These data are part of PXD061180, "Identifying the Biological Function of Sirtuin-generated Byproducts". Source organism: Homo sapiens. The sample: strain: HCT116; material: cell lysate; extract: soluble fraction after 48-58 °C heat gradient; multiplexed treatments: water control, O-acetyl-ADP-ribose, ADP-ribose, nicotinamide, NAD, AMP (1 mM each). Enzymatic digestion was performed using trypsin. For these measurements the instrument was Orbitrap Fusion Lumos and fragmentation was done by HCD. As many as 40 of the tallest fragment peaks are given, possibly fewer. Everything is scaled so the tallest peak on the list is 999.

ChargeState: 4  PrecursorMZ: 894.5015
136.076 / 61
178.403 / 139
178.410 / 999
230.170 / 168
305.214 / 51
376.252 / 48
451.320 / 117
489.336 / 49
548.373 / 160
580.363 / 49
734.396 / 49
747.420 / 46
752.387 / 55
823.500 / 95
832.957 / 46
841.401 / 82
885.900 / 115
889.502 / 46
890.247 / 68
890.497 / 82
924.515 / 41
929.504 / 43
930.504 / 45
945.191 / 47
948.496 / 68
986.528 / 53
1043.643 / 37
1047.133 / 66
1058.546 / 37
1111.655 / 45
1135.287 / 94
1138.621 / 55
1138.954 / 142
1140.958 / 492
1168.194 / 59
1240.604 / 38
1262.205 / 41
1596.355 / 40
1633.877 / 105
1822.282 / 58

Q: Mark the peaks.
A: 451.320 y1, 890.497 precursor-NH3 4+ iso1, 890.247 precursor-NH3 4+, 948.496 b6, 1047.133 y9 2+, 136.076 imm Y, 1168.194 y11 2+, 986.528 b12 2+, 305.214 cleaved tag, 489.336 b2, 580.363 y2, 376.252 b1, 747.420 b4, 930.504 y4 iso1, 1111.655 y10 2+, 929.504 y4, 1240.604 b8, 1058.546 y5

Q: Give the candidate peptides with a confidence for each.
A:
- [TMTpro]-ALEESNYELEGK[TMTpro]IK[TMTpro]EWYEK[TMTpro], probability 99%

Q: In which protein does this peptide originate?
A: Keratin, type I cytoskeletal 10 (KRT10, P13645), residues 166 to 184.

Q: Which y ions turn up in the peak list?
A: y1, y2, y4, y5, y9, y10 and y11.

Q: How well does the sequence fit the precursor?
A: Taking 894.5001 as the calculated m/z, the error equals +1.6 ppm.